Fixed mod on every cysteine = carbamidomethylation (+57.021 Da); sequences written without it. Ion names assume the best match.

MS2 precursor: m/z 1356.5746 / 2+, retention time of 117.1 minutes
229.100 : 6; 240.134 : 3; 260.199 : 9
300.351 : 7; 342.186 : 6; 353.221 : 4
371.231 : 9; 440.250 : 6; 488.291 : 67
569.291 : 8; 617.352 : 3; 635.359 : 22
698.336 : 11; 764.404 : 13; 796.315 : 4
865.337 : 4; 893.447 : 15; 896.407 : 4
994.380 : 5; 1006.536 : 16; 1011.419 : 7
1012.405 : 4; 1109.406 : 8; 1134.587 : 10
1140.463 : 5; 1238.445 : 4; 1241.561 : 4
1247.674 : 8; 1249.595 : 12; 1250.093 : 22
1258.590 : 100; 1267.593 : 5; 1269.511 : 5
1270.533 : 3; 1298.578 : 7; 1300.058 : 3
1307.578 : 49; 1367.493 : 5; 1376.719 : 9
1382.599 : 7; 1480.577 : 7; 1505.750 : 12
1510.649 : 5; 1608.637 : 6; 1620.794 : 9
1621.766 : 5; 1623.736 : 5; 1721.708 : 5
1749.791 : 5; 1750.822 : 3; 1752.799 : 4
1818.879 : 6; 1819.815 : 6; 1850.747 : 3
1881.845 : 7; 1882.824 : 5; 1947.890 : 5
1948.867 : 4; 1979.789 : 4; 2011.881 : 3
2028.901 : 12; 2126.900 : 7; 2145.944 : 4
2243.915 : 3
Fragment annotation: 229.100 [PM internal], 240.134 [b2-H2O], 260.199 [y2], 342.186 [PML internal], 353.221 [b3-H2O], 371.231 [b3], 440.250 [b4-H3PO4], 488.291 [y4], 569.291 [b5-H3PO4], 635.359 [y5], 698.336 [b6-H3PO4], 764.404 [y6], 796.315 [b6], 865.337 [b7-H3PO4], 893.447 [y7], 994.380 [b8-H3PO4], 1006.536 [y8], 1109.406 [b9-H3PO4], 1134.587 [y9], 1238.445 [b10-H3PO4], 1247.674 [y10], 1307.578 [precursor-H3PO4^2], 1367.493 [b11-H3PO4], 1376.719 [y11], 1480.577 [b12-H3PO4], 1505.750 [y12], 1608.637 [b13-H3PO4], 1620.794 [y13], 1721.708 [b14-H3PO4], 1818.879 [y15-H3PO4], 1850.747 [b15-H3PO4], 1947.890 [y16-H3PO4], 1979.789 [b16-H3PO4], 2126.900 [b17-H3PO4], 2243.915 [y18-H3PO4]
Assignment: KELS(ph)EES(ph)EDEELQLEEFPMLK, very high, 99%
Chemical formula: C110H176N24O49P2S | Precursor error: +4.9 ppm | Explained intensity: 58% | Backbone bonds with an ion: 13 of 20 | From protein: DnaJ homolog subfamily C member 2 (DNAJC2, Q99543) | Residues: 57-77 | Measured neutral mass: 2711.135 Da | Residues the ladder does not order: K1-L3, S4-E6, S7-E8, P18-M19, L20-K21

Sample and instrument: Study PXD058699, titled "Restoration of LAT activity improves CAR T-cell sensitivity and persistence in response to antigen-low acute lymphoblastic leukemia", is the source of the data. Species of origin: Homo sapiens. Sample details: strain: Jurkat (CD22BBz CAR clone) co-incubated with NALM6; material: cells; time: 15 min co-incubation; extract: phosphopeptides (TiO2 and Fe-NTA enrichment); fraction: high pH fraction 6. Digest: trypsin. Instrument: Q Exactive HF-X; fragmentation: HCD.